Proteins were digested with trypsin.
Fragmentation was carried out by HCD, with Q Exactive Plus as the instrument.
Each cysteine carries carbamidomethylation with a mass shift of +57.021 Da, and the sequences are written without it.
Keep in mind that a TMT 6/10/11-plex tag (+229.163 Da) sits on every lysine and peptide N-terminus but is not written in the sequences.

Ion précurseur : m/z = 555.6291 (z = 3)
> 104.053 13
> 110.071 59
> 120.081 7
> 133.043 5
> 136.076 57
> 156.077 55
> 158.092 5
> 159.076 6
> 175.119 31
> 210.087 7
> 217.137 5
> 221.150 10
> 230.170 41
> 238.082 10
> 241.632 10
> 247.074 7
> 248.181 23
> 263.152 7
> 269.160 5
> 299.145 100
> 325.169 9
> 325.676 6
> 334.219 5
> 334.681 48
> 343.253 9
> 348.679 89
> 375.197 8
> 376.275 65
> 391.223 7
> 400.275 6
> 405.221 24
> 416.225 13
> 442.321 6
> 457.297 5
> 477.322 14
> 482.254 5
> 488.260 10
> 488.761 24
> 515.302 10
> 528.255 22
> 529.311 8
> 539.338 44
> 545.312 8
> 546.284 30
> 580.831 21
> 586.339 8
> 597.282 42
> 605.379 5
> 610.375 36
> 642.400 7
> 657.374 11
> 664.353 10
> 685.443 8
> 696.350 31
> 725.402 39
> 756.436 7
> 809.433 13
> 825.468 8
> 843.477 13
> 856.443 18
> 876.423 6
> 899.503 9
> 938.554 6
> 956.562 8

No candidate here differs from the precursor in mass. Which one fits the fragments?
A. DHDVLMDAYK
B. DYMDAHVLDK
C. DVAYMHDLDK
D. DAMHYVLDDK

A. The b and y ions that match come to 14 for A, 1 for B, 2 for C and 1 for D.

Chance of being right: 99%
Explained peaks:
- 104.053: imm. M
- 110.071: imm. H
- 136.076: imm. Y
- 230.170: tag ion
- 241.632: b2^2
- 247.074: internal-MD
- 299.145: b3^2
- 348.679: b4^2
- 376.275: y1
- 405.221: b5^2
- 482.254: b2
- 528.255: b7^2
- 539.338: y2
- 597.282: b3
- 610.375: y3
- 696.350: b4
- 725.402: y4
- 809.433: b5
- 856.443: y5